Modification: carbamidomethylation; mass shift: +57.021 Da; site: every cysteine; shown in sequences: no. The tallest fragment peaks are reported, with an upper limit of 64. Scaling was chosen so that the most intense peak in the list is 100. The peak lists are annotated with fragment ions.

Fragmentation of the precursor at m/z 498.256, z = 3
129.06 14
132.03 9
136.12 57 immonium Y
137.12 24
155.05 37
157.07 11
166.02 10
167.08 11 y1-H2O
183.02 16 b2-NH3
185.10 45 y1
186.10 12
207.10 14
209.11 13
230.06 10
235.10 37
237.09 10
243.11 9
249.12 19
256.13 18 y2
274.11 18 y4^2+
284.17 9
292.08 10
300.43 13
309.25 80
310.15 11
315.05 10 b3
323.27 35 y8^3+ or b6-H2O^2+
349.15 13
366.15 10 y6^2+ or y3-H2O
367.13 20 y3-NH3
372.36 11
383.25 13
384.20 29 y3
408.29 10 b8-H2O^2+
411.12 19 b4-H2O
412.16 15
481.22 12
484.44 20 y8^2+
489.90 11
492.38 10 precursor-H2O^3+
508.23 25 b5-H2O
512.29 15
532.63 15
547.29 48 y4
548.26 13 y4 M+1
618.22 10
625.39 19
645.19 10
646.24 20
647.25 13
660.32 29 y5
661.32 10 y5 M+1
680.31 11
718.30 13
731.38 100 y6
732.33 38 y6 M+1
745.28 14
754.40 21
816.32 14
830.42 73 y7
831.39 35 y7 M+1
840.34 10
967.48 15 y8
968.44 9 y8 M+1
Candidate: QADNPHVALYQAR(+10.01)
Estimated confidence: almost certain, 99%
Elemental formula: C58[13C]6H99N17[15N]4O20; Matched intensity: 54%; Backbone bonds with an ion: 9 of 12; Protein's organism: Homo sapiens; Measured neutral mass: 1491.746 Da

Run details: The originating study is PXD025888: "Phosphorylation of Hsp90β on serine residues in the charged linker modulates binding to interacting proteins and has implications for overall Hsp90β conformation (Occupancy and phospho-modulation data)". Sample source (organism): Homo sapiens. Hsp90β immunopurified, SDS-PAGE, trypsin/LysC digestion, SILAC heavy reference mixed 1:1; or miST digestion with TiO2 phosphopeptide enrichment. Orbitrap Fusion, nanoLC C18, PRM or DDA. The peptides were measured on Orbitrap Fusion. Fragment tolerance: 0.5 m/z.